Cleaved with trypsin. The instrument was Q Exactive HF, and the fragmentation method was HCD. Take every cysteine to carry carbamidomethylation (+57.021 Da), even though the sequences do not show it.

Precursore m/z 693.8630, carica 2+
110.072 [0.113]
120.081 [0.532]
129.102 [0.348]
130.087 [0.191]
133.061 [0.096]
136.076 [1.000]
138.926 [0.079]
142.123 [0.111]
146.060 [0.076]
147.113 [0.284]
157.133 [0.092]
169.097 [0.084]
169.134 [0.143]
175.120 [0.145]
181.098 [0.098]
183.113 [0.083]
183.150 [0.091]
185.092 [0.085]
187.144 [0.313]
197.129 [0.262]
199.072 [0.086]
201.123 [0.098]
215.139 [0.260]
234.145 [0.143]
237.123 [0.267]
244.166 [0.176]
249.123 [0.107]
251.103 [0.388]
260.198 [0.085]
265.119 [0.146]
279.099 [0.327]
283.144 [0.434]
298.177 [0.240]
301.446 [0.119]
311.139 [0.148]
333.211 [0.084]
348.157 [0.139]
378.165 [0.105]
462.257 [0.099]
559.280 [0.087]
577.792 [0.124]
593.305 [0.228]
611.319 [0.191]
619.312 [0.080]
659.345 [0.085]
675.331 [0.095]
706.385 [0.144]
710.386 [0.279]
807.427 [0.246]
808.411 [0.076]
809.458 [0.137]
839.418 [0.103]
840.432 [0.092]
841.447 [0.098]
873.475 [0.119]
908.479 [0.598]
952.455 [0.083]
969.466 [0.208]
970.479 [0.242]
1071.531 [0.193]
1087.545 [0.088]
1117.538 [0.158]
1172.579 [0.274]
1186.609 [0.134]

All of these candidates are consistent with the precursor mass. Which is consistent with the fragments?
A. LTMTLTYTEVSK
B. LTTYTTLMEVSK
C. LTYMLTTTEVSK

LTTYTTLMEVSK, option B. Matched b and y ions by option: 6 for A, 11 for B and 6 for C.

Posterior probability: 0.99
Explained peaks:
m/z 129.102: y1-H2O
m/z 130.087: y1-NH3
m/z 136.076: immonium Y
m/z 147.113: y1
m/z 187.144: a2
m/z 197.129: b2-H2O
m/z 215.139: b2
m/z 234.145: y2
m/z 298.177: b3-H2O
m/z 333.211: y3
m/z 462.257: y4
m/z 577.792: y10-H2O 2+
m/z 593.305: y5
m/z 706.385: y6
m/z 807.427: y7
m/z 908.479: y8
m/z 1071.531: y9
m/z 1172.579: y10